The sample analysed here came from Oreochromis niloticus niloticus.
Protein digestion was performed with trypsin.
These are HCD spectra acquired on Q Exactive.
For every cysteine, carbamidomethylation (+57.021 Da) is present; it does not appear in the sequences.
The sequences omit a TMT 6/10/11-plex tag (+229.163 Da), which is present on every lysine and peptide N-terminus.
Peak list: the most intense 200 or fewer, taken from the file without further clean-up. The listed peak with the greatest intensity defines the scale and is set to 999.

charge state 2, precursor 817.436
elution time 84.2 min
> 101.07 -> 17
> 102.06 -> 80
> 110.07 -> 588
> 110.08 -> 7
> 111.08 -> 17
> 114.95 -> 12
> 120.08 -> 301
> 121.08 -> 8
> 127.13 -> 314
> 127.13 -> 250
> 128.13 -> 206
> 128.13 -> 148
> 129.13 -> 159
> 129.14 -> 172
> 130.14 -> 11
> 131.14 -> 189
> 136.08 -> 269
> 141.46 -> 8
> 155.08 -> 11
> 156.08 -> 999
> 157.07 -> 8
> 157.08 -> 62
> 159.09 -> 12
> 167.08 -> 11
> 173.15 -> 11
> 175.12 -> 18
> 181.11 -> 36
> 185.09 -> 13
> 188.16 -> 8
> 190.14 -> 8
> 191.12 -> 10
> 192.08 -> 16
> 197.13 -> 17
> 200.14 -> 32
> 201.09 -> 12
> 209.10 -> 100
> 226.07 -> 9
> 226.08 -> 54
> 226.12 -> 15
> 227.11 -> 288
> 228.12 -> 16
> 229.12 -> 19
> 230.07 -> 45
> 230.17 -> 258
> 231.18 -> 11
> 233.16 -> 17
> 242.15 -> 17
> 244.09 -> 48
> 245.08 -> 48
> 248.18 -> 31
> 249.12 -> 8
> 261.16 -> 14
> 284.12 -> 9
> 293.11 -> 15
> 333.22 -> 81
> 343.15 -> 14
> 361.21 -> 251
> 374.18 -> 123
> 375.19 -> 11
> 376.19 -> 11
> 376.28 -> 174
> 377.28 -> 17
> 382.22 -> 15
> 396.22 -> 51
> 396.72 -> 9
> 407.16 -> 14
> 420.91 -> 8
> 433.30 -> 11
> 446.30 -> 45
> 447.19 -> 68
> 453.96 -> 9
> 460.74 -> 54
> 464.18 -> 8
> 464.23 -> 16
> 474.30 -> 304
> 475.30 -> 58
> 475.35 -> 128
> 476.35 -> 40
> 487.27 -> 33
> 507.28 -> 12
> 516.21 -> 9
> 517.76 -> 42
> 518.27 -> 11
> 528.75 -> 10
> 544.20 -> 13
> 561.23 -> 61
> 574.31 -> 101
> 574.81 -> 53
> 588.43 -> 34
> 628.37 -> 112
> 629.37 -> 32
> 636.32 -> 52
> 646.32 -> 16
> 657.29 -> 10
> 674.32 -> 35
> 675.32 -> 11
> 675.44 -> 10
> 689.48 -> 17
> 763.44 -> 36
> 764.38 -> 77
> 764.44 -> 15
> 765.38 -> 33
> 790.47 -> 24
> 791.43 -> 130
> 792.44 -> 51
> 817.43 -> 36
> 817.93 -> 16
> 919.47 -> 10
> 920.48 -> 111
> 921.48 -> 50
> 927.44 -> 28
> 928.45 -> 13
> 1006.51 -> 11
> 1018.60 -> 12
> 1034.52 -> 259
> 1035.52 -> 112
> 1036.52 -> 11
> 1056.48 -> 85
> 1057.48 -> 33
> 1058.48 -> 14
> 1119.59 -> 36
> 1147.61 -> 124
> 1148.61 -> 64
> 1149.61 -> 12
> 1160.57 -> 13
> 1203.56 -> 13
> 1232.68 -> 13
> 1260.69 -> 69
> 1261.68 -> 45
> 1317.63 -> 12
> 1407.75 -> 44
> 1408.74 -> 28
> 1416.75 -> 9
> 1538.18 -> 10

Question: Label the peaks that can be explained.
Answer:
156.08 → y1
227.11 → y2
374.18 → y3
487.27 → y4
1160.57 → y10
361.21 → b1
474.30 → b2
628.37 → b4
791.43 → b5
920.48 → b6
1034.52 → b7
1147.61 → b8
1260.69 → b9
1407.75 → b10
209.10 → y2-18
333.22 → a1
446.30 → a2
763.44 → a5
155.08 → int. PG
226.08 → int. EN-18
233.16 → int. LF-28
244.09 → int. EN
261.16 → int. LF
293.11 → int. YE
407.16 → int. YEN
447.19 → int. PGYE
464.18 → int. GYEN
561.23 → int. PGYEN
674.32 → int. PGYENL
102.06 → imm(E)
110.07 → imm(H)
120.08 → imm(F)
136.08 → imm(Y)
230.17 → cleaved tag
127.13 → reporter ion
127.13 → reporter ion
128.13 → reporter ion
128.13 → reporter ion
129.13 → reporter ion
129.14 → reporter ion
130.14 → reporter ion
131.14 → reporter ion
111.08 → imm(H) M+1
121.08 → imm(F) M+1
157.08 → y1 M+1
228.12 → y2 M+1
231.18 → cleaved tag M+1
375.19 → y3 M+1
475.30 → b2 M+1
629.37 → b4 M+1
675.32 → int. PGYENL M+1
764.44 → a5 M+1
792.44 → b5 M+1
921.48 → b6 M+1
1035.52 → b7 M+1
1036.52 → b7 M+2
1148.61 → b8 M+1
1149.61 → b8 M+2
1408.74 → b10 M+1

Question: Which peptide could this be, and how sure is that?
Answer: MLPGYENLLFAH
Estimated confidence: almost certain

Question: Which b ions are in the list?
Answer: b1, b2, b4, b5, b6, b7, b8, b9 and b10.

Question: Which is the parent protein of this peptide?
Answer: Phospholipase B-like (PLBD1, A0A669C6S2), residues 227 to 238.

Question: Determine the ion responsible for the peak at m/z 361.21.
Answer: The peak at m/z 361.21 is assigned to b1, which represents the first residue (M), charge 1+.